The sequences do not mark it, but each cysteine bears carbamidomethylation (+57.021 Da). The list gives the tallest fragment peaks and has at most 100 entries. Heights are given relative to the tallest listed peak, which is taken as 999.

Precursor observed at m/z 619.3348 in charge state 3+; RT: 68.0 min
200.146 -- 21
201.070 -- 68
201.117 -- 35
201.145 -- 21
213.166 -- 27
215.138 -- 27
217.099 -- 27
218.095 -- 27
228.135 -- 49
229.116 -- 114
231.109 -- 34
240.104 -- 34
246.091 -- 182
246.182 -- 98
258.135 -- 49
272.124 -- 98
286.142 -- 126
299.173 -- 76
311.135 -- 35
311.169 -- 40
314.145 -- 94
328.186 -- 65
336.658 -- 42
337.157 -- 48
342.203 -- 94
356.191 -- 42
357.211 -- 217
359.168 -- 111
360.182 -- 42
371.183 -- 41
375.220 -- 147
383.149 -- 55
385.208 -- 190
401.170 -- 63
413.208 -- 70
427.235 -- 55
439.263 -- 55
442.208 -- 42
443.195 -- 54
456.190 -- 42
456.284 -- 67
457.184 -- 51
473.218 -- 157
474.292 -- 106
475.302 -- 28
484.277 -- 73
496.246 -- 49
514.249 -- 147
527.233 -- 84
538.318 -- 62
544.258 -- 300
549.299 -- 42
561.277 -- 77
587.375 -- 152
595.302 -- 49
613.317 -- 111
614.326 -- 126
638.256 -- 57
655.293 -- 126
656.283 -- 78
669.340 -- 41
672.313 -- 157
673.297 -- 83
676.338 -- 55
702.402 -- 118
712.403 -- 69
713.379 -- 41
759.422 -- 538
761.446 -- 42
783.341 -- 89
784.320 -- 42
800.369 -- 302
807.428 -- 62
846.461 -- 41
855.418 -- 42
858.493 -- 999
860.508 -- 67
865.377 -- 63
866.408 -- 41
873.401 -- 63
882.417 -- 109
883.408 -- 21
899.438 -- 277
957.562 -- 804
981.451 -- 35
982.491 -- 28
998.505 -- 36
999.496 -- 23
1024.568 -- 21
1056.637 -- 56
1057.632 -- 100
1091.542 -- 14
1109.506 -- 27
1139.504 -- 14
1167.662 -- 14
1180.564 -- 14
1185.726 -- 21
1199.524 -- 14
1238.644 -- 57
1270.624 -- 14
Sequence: MNINAQQVVVGDLVEVK (secure)
Calculated monoisotopic mass: 1854.9873 Da | Mass error: -2.6 ppm | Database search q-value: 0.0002 | Measured neutral mass: 1854.983 Da
Fragment matches: 218.095 is a(2); 228.135 is int NI; 246.091 is b(2); 246.182 is y(2); 272.124 is int VGD; 286.142 is int GDL; 299.173 is int INA; 314.145 is int NAQ; 328.186 is int DLV; 342.203 is int LVE; 356.191 is int QQV; 357.211 is y(3)-H2O; 359.168 is b(3); 375.220 is y(3); 385.208 is int VGDL; 442.208 is int NAQQ; 456.190 is b(4)-NH3; 456.284 is y(4)-H2O; 473.218 is b(4); 474.292 is y(4); 527.233 is b(5)-NH3; 544.258 is b(5); 587.375 is y(5); 655.293 is b(6)-NH3; 672.313 is b(6); 702.402 is y(6); 759.422 is y(7); 783.341 is b(7)-NH3; 800.369 is b(7); 858.493 is y(8); 882.417 is b(8)-NH3; 899.438 is b(8); 957.562 is y(9); 998.505 is b(9); 1056.637 is y(10); 1167.662 is y(11)-NH3

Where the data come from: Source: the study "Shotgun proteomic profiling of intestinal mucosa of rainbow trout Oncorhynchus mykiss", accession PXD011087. The specimen is from Oncorhynchus mykiss. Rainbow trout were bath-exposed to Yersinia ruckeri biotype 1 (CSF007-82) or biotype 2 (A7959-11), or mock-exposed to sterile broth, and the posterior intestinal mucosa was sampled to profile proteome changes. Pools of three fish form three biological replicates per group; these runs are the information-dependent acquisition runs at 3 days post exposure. Sample details: material: posterior intestinal mucosa; treatment: Yersinia ruckeri biotype 2 (A7959-11) bath exposure; time: 3 days post exposure; extract: FASP tryptic digest. Digested with trypsin. The data come from TripleTOF 5600.